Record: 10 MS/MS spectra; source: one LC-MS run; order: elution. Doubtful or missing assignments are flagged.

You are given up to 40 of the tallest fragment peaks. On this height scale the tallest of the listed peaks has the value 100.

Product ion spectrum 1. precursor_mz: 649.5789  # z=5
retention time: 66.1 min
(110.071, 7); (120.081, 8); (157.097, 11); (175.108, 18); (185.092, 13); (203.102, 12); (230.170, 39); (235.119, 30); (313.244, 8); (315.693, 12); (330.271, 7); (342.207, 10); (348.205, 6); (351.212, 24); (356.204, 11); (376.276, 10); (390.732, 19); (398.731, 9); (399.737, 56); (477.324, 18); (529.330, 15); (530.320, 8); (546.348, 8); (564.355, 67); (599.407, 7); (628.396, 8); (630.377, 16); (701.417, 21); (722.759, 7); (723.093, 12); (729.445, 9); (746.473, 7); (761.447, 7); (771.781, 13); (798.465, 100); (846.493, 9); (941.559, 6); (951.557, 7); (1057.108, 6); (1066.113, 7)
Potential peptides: {"TTTGNK[TMT6plex]VFGALK[TMT6plex]GAVDGGLSIPHSTK[TMT6plex]": "90%"}
Elemental formula: C136[13C]12H246N35[15N]3O42 | Monoisotopic mass: 3242.8595 Da | Share of listed intensity explained: 82% | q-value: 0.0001 | Residues whose order the peaks leave open: T3-V7, G9-I21
Ion assignments:
110.071  immonium H
120.081  immonium F
175.108  a2
185.092  b2-H2O
203.102  b2
230.170  intact tag
235.119  internal PH
342.207  y4-H2O²⁺
348.205  internal IPH
351.212  y4²⁺
376.276  y1
390.732  y5-H2O²⁺
399.737  y5²⁺
477.324  y2
529.330  internal GNK[TMT6plex]
546.348  y3-H2O
564.355  y3
599.407  internal GALK[TMT6plex]
628.396  internal GNK[TMT6plex]V
630.377  internal TGNK[TMT6plex]
701.417  y4
722.759  y18³⁺
723.093  y18³⁺ isotope
771.781  y19³⁺
798.465  y5

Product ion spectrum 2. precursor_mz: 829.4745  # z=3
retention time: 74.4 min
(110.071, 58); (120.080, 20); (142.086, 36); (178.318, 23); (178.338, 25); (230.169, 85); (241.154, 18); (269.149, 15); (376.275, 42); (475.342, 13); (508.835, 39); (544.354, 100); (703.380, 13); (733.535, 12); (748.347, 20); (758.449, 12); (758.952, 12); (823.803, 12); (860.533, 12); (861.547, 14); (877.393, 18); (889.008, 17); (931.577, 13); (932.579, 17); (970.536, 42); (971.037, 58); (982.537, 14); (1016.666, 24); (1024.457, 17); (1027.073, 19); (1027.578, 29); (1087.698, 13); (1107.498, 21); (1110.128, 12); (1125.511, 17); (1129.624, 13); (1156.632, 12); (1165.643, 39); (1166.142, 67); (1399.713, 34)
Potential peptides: {"[TMT6plex]-PVTEK[Lactyl]DLAEDAPWK[TMT6plex]K[TMT6plex]": "35%", "something unlisted": "65%"}
Ion assignments:
230.169  intact tag
376.275  y1
508.835  y4²⁺
544.354  y5²⁺
733.535  y2
758.449  y9²⁺
758.952  y9²⁺ isotope
823.803  parent-NH3³⁺
1016.666  y4
1087.698  y5
1399.713  b10

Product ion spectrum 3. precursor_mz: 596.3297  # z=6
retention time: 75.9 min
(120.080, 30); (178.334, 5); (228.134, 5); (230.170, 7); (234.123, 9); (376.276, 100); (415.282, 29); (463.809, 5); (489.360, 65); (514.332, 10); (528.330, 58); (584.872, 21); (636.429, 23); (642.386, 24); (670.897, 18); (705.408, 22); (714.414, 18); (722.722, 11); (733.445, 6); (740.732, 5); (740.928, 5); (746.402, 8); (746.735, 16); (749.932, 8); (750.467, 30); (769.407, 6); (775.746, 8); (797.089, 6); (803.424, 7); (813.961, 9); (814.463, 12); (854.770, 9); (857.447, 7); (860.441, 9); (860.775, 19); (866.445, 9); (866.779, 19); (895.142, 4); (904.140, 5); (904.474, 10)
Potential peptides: {"[TMT6plex]-K[TMT6plex]IEPELDGSAQVTSHDASTN[Deamidated]GLINFIK[TMT6plex]": "95%"}
Elemental formula: C149[13C]12H261N36[15N]3O51 | Monoisotopic mass: 3571.9342 Da | Share of listed intensity explained: 85% | Residues whose order the peaks leave open: K1-E3, V12-D16, S18-G21
Ion assignments:
120.080  immonium F
228.134  internal QV
230.170  intact tag
376.276  y1
415.282  b3²⁺
463.809  b4²⁺
489.360  y2
528.330  b5²⁺
584.872  b6²⁺
636.429  y3
642.386  b7²⁺
670.897  b8²⁺
705.408  b9-H2O²⁺
714.414  b9²⁺
722.722  b16³⁺
733.445  y4-NH3
740.928  b10-H2O²⁺
746.402  b17³⁺
746.735  b17³⁺ isotope
749.932  b10²⁺
750.467  y4
813.961  b11²⁺
814.463  b11²⁺ isotope
866.445  b21³⁺
866.779  b21³⁺ isotope
904.140  b22³⁺
904.474  b22³⁺ isotope

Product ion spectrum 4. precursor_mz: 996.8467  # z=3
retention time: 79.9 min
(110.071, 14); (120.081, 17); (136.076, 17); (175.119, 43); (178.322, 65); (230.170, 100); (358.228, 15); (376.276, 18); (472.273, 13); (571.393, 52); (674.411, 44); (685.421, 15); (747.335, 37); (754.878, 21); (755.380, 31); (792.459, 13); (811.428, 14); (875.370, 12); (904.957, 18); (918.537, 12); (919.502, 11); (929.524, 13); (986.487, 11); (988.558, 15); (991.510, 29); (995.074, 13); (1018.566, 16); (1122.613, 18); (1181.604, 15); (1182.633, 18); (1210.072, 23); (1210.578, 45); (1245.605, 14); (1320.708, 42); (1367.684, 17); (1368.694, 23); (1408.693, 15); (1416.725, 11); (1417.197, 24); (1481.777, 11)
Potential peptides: {"[TMT6plex]-QNC[Carbamidomethyl]DQFEK[TMT6plex]LGEYGFQN[Deamidated]ALIVR": "85%", "something unlisted": "15%"}
Elemental formula: C127[13C]8H208N32[15N]2O40S | Monoisotopic mass: 2987.5217 Da | Share of listed intensity explained: 43% | Residues whose order the peaks leave open: C3-D4, Q5-K8, G10-Y12, G13-N16, A17-V20
Ion assignments:
120.081  immonium F
136.076  immonium Y
175.119  y1
230.170  intact tag
358.228  b1
472.273  b2
571.393  y5
747.335  b4
754.878  b8²⁺
755.380  b8²⁺ isotope
811.428  b9²⁺
1018.566  y9
1367.684  y12
1368.694  y12 isotope

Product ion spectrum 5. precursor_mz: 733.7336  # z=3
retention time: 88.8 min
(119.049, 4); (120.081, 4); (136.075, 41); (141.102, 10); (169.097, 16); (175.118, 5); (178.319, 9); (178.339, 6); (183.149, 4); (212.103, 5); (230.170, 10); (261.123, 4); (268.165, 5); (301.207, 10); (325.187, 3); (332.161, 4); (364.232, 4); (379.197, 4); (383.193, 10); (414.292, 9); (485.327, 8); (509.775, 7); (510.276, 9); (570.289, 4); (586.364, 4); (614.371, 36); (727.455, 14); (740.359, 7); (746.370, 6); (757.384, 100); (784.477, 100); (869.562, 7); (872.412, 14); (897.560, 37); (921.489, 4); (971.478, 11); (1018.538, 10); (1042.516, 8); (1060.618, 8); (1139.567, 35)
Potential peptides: {"[TMT6plex]-AIAELGIYPAVDPLD[Dehydrated]STSR": "35%", "[TMT6plex]-AIAELGIYPAVDPLDST[Dehydrated]SR": "20%", "[TMT6plex]-AIAELGIYPAVDPLDSTS[Dehydrated]R": "15%", "[TMT6plex]-AIAELGIYPAVDPLDS[Dehydrated]TSR": "15%"}
These differ only in where the modification sits.
Ion assignments (first sequence):
136.075  immonium Y
141.102  internal PA-CO
169.097  internal PA
175.118  y1
230.170  intact tag
261.123  internal YP
268.165  internal PAV
301.207  b1
332.161  internal YPA
379.197  y7²⁺
383.193  internal PAVD
414.292  b2
485.327  b3
570.289  y11²⁺
614.371  b4
727.455  b5
740.359  y7-NH3
757.384  y7
784.477  b6
869.562  a7
872.412  y8
897.560  b7
971.478  y9
1042.516  y10
1060.618  b8
1139.567  y11

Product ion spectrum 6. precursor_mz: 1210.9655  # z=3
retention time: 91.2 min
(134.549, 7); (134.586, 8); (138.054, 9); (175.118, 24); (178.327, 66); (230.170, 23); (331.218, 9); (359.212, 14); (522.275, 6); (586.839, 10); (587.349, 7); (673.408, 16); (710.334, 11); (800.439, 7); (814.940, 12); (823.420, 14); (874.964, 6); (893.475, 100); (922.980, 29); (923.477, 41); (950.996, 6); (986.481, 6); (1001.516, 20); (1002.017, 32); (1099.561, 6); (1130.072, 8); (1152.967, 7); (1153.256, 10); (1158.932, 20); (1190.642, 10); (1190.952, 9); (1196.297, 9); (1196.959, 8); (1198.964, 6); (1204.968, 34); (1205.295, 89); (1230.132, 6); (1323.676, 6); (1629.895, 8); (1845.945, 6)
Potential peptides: {"[TMT6plex]-EYGMIYLGK[TMT6plex]DTN[Deamidated]GENIAESLVAEGLATRR as its M+1 isotope": "90%"}
Elemental formula: C152[13C]8H259N39[15N]2O52S | Monoisotopic mass: 3628.8813 Da | Share of listed intensity explained: 70% | Residues whose order the peaks leave open: G3-M4, G8-D10, G13-E14, N15-E18, S19-E23, G24-T27
Ion assignments:
175.118  y1
230.170  intact tag
331.218  y2
359.212  b1
522.275  b2
586.839  y11²⁺
673.408  y6
710.334  b4
800.439  y15²⁺
814.940  b10²⁺
823.420  b5
893.475  y17²⁺
922.980  b12²⁺
923.477  b12²⁺ isotope
950.996  y18²⁺
986.481  b6
1001.516  y19²⁺
1002.017  y19²⁺ isotope
1099.561  b7
1204.968  parent-NH3³⁺
1205.295  parent-NH3³⁺ isotope

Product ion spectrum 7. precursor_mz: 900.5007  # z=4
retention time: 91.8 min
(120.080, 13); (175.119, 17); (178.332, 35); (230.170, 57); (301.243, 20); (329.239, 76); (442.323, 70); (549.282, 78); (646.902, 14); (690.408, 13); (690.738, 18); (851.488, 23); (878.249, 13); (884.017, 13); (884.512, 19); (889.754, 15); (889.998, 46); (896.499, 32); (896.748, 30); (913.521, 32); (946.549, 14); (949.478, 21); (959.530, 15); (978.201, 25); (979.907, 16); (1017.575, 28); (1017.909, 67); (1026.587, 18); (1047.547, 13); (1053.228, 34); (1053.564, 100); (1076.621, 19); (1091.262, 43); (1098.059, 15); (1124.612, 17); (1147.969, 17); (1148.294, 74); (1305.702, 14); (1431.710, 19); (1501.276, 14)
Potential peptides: {"[TMT6plex]-VIPELN[Ammonia-loss]GK[TMT6plex]LTGMAFRVPTANVSVVDLTC[Carbamidomethyl]R": "35%", "something unlisted": "65%"}
Ion assignments:
120.080  immonium F
175.119  y1
230.170  intact tag
301.243  a1
329.239  b1
442.323  b2
549.282  y4
646.902  b8²⁺
690.408  b15³⁺
690.738  b15³⁺ isotope
851.488  internal PELN[Ammonia-loss]GK[TMT6plex]
949.478  y8
1017.575  b25³⁺
1017.909  b25³⁺ isotope
1026.587  b15-NH3²⁺
1053.228  y27³⁺
1053.564  y27³⁺ isotope

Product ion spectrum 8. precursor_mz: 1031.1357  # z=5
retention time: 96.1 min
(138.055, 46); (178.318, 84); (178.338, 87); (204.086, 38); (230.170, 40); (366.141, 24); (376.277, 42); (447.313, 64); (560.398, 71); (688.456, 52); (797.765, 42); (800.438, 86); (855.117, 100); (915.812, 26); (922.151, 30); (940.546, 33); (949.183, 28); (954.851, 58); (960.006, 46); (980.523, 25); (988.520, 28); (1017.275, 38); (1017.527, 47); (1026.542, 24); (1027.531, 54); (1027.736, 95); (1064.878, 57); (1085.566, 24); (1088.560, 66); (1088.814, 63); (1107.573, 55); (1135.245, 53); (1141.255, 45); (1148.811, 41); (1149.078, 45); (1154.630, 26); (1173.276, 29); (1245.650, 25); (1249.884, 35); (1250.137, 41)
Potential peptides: {"[TMT6plex]-TSLGPN[Deamidated]GLDK[TMT6plex]MMVDK[TMT6plex]DGDVTVTNDGATILSMMDVDHQIAK[TMT6plex] as its M+1 isotope": "90%"}
Elemental formula: C208[13C]16H373N51[15N]4O73S4 | Monoisotopic mass: 5149.6467 Da | Share of listed intensity explained: 56% | Residues whose order the peaks leave open: T1-N6, G7-D9, K10-D14, K15-D16, G17-D18, V19-V21, G25-A26, I28-S30, D33-V34, D35-H36
Ion assignments:
230.170  intact tag
376.277  y1
447.313  y2
560.398  y3
688.456  y4
797.765  b16³⁺
800.438  b6
855.117  b18³⁺
940.546  y6
954.851  b21³⁺
960.006  b14²⁺
988.520  b22³⁺
1026.542  b23³⁺
1027.531  parent-NH3⁵⁺
1027.736  parent-NH3⁵⁺ isotope
1064.878  b24³⁺
1085.566  b9
1107.573  b26³⁺
1141.255  b27³⁺
1154.630  y8
1245.650  b30³⁺

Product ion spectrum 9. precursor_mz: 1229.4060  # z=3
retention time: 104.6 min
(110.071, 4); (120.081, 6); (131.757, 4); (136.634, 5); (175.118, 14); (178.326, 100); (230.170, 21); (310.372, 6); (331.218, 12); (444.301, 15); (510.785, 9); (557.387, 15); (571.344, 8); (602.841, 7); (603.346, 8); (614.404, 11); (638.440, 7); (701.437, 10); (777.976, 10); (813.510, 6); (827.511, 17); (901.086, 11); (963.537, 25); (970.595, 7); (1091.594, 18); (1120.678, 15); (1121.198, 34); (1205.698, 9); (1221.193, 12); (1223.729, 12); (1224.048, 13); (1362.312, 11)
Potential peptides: {"[TMT6plex]-TIIGSFN[Deamidated]GALAAVPVQDLGSTVIK[TMT6plex]EVLK[TMT6plex]R as its M+1 isotope": "90%"}
Elemental formula: C159[13C]12H289N38[15N]3O47 | Monoisotopic mass: 3684.1798 Da | Share of listed intensity explained: 37% | Residues whose order the peaks leave open: F6-N7, G8-A9, L10-V13, P14-D17, L18-K28
Ion assignments:
120.081  immonium F
175.118  y1
230.170  intact tag
331.218  b1
444.301  b2
557.387  b3
614.404  b4
701.437  b5
901.086  y12²⁺
963.537  b7
1091.594  b9
1120.678  y16²⁺

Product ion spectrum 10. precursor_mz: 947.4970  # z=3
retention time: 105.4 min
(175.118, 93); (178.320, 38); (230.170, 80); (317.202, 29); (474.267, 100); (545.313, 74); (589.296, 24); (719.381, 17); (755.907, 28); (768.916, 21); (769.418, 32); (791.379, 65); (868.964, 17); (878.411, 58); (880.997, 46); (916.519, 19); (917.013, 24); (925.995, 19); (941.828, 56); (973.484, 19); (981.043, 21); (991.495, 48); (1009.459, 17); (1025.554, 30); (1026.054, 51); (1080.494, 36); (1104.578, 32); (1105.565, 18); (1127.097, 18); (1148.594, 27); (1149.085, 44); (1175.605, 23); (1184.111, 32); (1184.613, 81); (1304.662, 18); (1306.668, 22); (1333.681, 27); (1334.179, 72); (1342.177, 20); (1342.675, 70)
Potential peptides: {"[TMT6plex]-SLDMDSIIAEVK[TMT6plex]AQYEDIAN[Deamidated]R": "98%"}
Elemental formula: C117[13C]8H204N28[15N]2O42S | Monoisotopic mass: 2839.4679 Da | Share of listed intensity explained: 80% | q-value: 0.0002 | Residues whose order the peaks leave open: L2-D3, M4-D5, Q14-E16, I18-N20
Ion assignments:
175.118  y1
230.170  intact tag
317.202  b1
474.267  y4
545.313  b3
589.296  y5
719.381  y10²⁺
768.916  y11²⁺
769.418  y11²⁺ isotope
791.379  b5
878.411  b6
880.997  b12²⁺
916.519  b13²⁺
917.013  b13²⁺ isotope
941.828  parent-NH3³⁺
973.484  b7-H2O
991.495  b7
1009.459  y8
1025.554  y16²⁺
1026.054  y16²⁺ isotope
1080.494  y9
1104.578  b8
1148.594  y18²⁺
1175.605  b9
1184.111  b17²⁺
1184.613  b17²⁺ isotope
1304.662  b10
1333.681  b20²⁺
1334.179  b20²⁺ isotope

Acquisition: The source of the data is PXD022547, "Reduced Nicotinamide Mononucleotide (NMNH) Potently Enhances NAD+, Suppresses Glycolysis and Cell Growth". In terms of species, the sample is from Homo sapiens. The sample: material: cultured cells. enzyme=trypsin. Fragmentation was carried out by HCD, with Orbitrap Fusion Lumos as the instrument.